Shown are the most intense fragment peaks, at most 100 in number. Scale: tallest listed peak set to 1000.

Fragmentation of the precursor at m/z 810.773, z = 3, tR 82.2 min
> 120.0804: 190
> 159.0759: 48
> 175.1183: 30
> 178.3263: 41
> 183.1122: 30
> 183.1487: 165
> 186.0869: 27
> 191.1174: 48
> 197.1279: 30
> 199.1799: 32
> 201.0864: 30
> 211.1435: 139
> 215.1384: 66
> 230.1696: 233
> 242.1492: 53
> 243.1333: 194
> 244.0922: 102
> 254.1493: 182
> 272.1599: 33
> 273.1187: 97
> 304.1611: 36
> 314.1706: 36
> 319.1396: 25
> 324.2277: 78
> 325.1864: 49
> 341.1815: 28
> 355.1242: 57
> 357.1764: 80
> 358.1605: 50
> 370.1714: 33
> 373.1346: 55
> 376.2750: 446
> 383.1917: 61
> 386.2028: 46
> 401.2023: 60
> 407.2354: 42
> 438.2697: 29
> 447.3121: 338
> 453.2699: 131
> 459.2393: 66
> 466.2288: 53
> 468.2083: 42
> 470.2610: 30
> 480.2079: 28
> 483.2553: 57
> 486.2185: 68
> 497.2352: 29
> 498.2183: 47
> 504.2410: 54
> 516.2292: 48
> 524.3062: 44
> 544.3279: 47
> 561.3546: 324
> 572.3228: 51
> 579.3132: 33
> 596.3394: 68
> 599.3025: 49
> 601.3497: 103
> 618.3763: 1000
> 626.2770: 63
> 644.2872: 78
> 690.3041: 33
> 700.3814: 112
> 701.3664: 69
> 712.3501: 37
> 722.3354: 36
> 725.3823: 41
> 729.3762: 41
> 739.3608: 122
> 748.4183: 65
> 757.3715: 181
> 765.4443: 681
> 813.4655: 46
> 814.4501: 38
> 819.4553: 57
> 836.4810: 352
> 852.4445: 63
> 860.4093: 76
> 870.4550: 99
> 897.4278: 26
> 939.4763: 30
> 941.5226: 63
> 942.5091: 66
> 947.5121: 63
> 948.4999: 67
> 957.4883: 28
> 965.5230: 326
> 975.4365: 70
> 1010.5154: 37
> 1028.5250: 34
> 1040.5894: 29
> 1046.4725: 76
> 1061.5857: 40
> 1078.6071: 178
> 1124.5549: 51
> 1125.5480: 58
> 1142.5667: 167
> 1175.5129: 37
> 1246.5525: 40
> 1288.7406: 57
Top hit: GTLEDQIISANPLLEAFGNAK(+229.16)
Assignment confidence: secure
Mods: a TMT 6/10/11-plex tag on K21
Elemental formula: C105[13C]4H177N26[15N]O35
Theoretical neutral mass: 2429.3005 Da
Matched intensity: 82%
Cleavages seen: 18 of 20
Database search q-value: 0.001
Precursor neutral mass: 2429.297 Da
Annotation: F immonium at 120.08; b2 at 159.08; int PL-CO at 183.15; int AN at 186.09; int TL-H2O at 197.13; int EA at 201.09; int PL at 211.14; int TL at 215.14; tag ion at 230.17; int QI at 242.15; int LE at 243.13; int DQ at 244.09; b3-H2O at 254.15; b3 at 272.16; int SAN at 273.12; int LEA at 314.17; int FGN at 319.14; int PLL at 324.23; int NPL at 325.19; int EDQ-H2O at 355.12; int DQI at 357.18; int LED at 358.16; int SANP at 370.17; int EDQ at 373.13; y1 at 376.28; b4-H2O at 383.19; int ISAN at 386.20; b4 at 401.20; int NPLL at 438.27; y2 at 447.31; int PLLE at 453.27; int DQII at 470.26; int LEDQ at 486.22; b5-H2O at 498.22; b5 at 516.23; int PLLEA at 524.31; y3-NH3 at 544.33; y3 at 561.35; y4-NH3 at 601.35; y4 at 618.38; b6-H2O at 626.28; b6 at 644.29; a7 at 729.38; b7-H2O at 739.36; y5-NH3 at 748.42; b7 at 757.37; y5 at 765.44; y6-NH3 at 819.46; y6 at 836.48; b8-H2O at 852.44; b8 at 870.46; b9-H2O at 939.48; y7-H2O at 947.51; y7-NH3 at 948.50; b9 at 957.49; y7 at 965.52; b10-H2O at 1010.52; b10 at 1028.53; y8-NH3 at 1061.59; y8 at 1078.61; b11-H2O at 1124.55; b11-NH3 at 1125.55; b11 at 1142.57; y10 at 1288.74

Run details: Sample: Mus musculus. Sample conditions: strain: C57BL/6J; material: quadriceps muscle; extract: TiO2 phosphopeptide enrichment (acetyl-lysine flow-through); sex: female; mixed groups: young, aged, aged + Corylin, pooled reference. The proteins were cleaved with trypsin. Acquisition instrument: Orbitrap Fusion Lumos.